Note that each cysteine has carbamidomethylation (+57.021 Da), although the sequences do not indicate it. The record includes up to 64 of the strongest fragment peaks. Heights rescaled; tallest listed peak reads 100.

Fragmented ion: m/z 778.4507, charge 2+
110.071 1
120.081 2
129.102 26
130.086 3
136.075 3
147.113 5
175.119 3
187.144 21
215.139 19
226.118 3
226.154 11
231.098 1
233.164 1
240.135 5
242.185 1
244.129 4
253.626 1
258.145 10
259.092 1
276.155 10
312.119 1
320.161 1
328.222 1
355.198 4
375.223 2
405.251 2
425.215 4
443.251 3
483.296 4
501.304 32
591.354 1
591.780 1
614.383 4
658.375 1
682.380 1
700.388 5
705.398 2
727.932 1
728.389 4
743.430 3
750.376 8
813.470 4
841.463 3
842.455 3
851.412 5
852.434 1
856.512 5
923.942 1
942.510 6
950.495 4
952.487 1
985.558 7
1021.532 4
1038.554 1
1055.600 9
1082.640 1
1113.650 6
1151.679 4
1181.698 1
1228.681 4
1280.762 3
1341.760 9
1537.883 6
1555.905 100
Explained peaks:
501.304  y4
129.102  y1-18
187.144  a2
215.139  b2
226.154  int(PK)
276.155  y2
258.145  y2-18
1341.760  y11
1055.600  b9
985.558  y8
942.510  b8
1113.650  y9
856.512  y7
700.388  b6
147.113  y1
244.129  int(DK)
614.383  y5
1228.681  y10
813.470  b7
483.296  y4-18
355.198  int(PKE)
130.086  y1-17
743.430  y6
443.251  b4
705.398  b12^2
727.932  y12^2
682.380  b6-18
328.222  b3
Top hit: TLLDKEIEIPKEK (99%)
Theoretical neutral mass: 1554.8869 Da | Precursor mass error: -0.0 ppm | Share of listed intensity explained: 54% | Backbone bonds with an ion: 11 of 12 | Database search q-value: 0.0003 | Taxon: Nematostella vectensis | Measured neutral mass: 1554.887 Da | Order not fixed by the main ion series: P10-K11

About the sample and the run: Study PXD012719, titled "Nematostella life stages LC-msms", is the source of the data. The material is from Nematostella vectensis. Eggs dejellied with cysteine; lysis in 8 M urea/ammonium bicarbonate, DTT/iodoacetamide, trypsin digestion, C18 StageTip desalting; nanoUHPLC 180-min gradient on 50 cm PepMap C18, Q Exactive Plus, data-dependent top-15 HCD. The digesting enzyme was trypsin. Multiply charged fragments may be listed at their singly charged m/z, since the data were charge-deconvoluted.